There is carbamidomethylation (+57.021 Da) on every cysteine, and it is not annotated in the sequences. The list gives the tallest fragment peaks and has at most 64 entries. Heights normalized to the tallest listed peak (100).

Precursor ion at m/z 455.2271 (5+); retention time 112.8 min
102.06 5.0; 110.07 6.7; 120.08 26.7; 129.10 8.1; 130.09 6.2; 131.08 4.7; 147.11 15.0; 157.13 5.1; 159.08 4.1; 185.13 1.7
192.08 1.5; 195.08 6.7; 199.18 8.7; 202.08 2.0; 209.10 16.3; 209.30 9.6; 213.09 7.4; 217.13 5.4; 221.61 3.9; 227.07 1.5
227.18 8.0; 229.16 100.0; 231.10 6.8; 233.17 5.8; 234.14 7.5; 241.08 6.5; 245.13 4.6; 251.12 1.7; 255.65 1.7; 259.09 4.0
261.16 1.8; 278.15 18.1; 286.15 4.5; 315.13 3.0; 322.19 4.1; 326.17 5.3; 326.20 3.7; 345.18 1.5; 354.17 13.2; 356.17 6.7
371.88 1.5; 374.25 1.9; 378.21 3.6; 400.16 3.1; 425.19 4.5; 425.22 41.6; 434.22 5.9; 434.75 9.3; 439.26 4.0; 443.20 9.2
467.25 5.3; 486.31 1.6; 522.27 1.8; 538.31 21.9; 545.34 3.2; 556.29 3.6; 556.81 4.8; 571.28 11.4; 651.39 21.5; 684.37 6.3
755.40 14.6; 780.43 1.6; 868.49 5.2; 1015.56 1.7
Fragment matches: 120.08: immonium F | 209.10: b2 | 147.11: y1 | 755.40: y7 | 571.28: y5 | 434.75: y8++ | 443.20: b4 | 129.10: y1-H2O | 234.14: y2 | 110.07: immonium H | 356.17: b3 | 684.37: y6 | 130.09: y1-NH3 | 434.22: y4 | 868.49: y8 | 102.06: immonium E | 556.81: y10++ | 286.15: y5++ | 425.19: b4-H2O | 322.19: int(AIH) | 378.21: y7++ | 556.29: b5 | 1015.56: y9 | 345.18: y3-H2O
Candidate sequences:
1) AHFSISNSAEDPFIAIHAESK via the M+1 peak [75%]
2) AHFSISN(deam)SAEDPFIAIHAESK [15%]
Neutral mass: 2271.099 Da (M+1 peak)

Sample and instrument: Source organism: Homo sapiens. The sample: material: stimulated saliva; extract: LysC and trypsin digest; method: nano-LC C18 reversed phase, Q Exactive HF, top12 DDA HCD. The protease here was trypsin. Fragmentation technique: HCD.